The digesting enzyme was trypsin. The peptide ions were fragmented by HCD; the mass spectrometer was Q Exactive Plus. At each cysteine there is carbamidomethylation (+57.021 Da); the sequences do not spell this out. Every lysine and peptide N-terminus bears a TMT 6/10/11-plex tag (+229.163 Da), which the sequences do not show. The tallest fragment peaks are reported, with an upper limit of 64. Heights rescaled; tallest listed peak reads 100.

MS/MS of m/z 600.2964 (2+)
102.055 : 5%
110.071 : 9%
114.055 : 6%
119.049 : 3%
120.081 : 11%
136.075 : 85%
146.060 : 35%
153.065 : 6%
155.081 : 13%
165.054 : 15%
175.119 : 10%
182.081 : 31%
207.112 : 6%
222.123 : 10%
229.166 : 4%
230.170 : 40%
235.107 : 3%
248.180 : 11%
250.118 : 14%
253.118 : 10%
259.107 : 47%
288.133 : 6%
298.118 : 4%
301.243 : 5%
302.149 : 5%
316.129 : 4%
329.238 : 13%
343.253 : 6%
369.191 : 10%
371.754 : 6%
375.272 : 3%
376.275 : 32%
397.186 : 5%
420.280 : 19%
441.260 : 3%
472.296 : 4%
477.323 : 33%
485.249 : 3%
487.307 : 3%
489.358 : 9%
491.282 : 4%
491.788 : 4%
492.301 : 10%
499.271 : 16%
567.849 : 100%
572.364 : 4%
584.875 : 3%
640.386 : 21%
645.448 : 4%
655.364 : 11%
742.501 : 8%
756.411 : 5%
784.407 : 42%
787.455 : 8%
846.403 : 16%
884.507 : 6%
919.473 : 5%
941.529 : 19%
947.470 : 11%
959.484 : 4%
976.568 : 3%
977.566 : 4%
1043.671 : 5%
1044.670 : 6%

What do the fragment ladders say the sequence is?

Converting the precursor at m/z 600.2964 (2+) to neutral mass gives 1198.578 Da.

The b-ion series, read from the N-terminus, with a start of 1.007 (one proton):
b1 329.238: +328.231 = V with the terminal +229.16
b2 492.301: +163.063 = Y
b3 655.364: +163.063 = Y
b4 784.407: +129.043 = E
b5 947.470: +163.063 = Y
MH+ less water exceeds the last b ion by 234.10, corresponding to perhaps A + Y, or F + S, or H + P (order unknown)

Together the steps give VYYEY<234.10>, with each open stretch written as its mass.

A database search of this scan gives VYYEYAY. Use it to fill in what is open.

- AY: calculated 234.100, observed 234.10
Whole peptide: calculated 1198.575 Da, measured 1198.578.

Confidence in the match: 0.98
Peak identities:
- 182.081: y(1)
- 253.118: y(2)
- 329.238: b(1)
- 492.301: b(2)
- 655.364: b(3)
- 784.407: b(4)
- 947.470: b(5)
- 235.107: y(2)-H2O
- 301.243: a(1)
- 756.411: a(4)
- 919.473: a(5)
- 102.055: immonium E
- 136.075: immonium Y
- 230.170: tag ion